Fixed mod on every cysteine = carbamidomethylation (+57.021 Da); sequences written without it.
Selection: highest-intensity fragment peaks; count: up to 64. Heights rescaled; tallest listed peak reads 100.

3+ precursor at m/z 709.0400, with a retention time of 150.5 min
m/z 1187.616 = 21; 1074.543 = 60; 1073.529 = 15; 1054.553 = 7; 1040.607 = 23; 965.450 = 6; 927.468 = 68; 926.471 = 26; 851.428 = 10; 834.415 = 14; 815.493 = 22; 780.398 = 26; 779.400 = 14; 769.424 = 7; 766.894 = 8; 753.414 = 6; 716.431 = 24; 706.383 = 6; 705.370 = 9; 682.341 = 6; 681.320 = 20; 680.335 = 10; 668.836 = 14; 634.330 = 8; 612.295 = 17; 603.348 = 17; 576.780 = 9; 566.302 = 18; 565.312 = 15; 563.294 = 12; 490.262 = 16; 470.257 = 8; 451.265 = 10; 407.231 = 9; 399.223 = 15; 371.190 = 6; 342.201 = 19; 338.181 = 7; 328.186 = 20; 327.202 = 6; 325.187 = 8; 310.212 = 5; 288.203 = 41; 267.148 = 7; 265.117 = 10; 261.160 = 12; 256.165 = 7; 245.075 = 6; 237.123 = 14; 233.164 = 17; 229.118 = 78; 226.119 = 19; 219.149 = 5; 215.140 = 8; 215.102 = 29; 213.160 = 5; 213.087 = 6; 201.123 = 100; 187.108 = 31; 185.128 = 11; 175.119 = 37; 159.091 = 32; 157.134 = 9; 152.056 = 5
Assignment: DVLAALEEDEPQVLISDIR (0.99)
Mods: none
Theoretical neutral mass: 2124.0950 Da
Precursor mass error: +1.5 ppm
Backbone bonds with an ion: 11 of 18
Protein's organism: Cupriavidus metallidurans
Observed mass: 2124.098 Da
Order not fixed by the main ion series: D1-V2, L6-E10, P11-Q12, S16-D17
Fragment ions: y1 +R 175.119, y2 +I 288.203, y4 +SD 490.262, y5 +I 603.348, y6 +L 716.431, y7 +V 815.493, y9 +PQ 1040.607, b2 +DV 215.102, b3 +L 328.186, b4 +A 399.223, b5 +A 470.257, y4-17^2+ 237.123, y11-17^2+ 634.330, a2 187.108, int(LAA) 256.165, int(PQV) 325.187
Likely also present: DILFFVDNIYR (2+, m/z 707.87): b2 229.118, y2 338.181, b3 342.201, y3 451.265, y4 565.312, y5 680.335, y6 779.400, y7 926.471

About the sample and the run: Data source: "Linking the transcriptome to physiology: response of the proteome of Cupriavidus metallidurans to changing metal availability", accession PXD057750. Sampled organism(s): Cupriavidus metallidurans CH34. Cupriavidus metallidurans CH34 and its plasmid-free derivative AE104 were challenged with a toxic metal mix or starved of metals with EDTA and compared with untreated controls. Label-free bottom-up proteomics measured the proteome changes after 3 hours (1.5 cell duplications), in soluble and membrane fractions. The sample: medium: Tris-buffered mineral salt medium with sodium gluconate. Digested with trypsin. The measurements used Orbitrap Exploris 480 as the mass spectrometer and HCD for fragmentation.